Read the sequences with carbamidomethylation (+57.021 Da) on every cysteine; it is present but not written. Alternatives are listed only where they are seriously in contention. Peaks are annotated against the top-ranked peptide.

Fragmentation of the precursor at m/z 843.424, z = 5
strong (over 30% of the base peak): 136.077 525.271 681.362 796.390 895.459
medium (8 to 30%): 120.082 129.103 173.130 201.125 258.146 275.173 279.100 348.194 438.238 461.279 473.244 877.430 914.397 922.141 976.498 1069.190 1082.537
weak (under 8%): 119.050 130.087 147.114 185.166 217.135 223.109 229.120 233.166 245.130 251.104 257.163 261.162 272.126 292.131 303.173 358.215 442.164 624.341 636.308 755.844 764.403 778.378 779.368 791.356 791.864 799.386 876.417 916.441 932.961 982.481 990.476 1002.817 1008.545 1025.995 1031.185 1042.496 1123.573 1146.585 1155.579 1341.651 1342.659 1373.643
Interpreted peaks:
147.114: y1+ +K
275.173: y2+ +Q
438.238: y3+ +Y
525.271: y4+ +S
624.341: y5+ +V
681.362: y6+ +G
796.390: y7+ +D
895.459: y8+ +V
1008.545: y9+ +L
1123.573: y10+ +D
201.125: b2+ +SI
348.194: b3+ +F
461.279: b4+ +I
755.844: b12++
791.356: b13++ +A
876.417: b15++ +GL
932.961: b16++ +I
990.476: b17++ +D
1025.995: b18++ +A
1082.537: b19++ +I
1146.585: b20++ +K
922.141: b24+++
976.498: b25+++ +Y
1069.190: b27+++ +YD
129.103: y1-H2O+
130.087: y1-NH3+
257.163: y2-H2O+
258.146: y2-NH3+
778.378: y7-H2O+
779.368: y7-NH3+
173.130: a2+
217.135: int PF-CO
223.109: int SY-CO
229.120: int ID
233.166: int IF-CO
245.130: int PF
251.104: int SY
261.162: int IF
272.126: int VDG
279.100: int DY
292.131: int YQ
358.215: int PFL
442.164: int DYY
473.244: int PFLD
636.308: int PFLDY
120.082: imm. F
136.077: imm. Y
791.864: b13++ M+1
Candidate peptides:
1. SIFIFDEM[Oxidation]DKMHAGLIDAIKPFLDYYDLVDGVSYQK [low]
2. SIFIFDEMDKM[Oxidation]HAGLIDAIKPFLDYYDLVDGVSYQK [low]

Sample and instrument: Sample species: Homo sapiens. Protease for the digest: trypsin. The fragmentation method was HCD.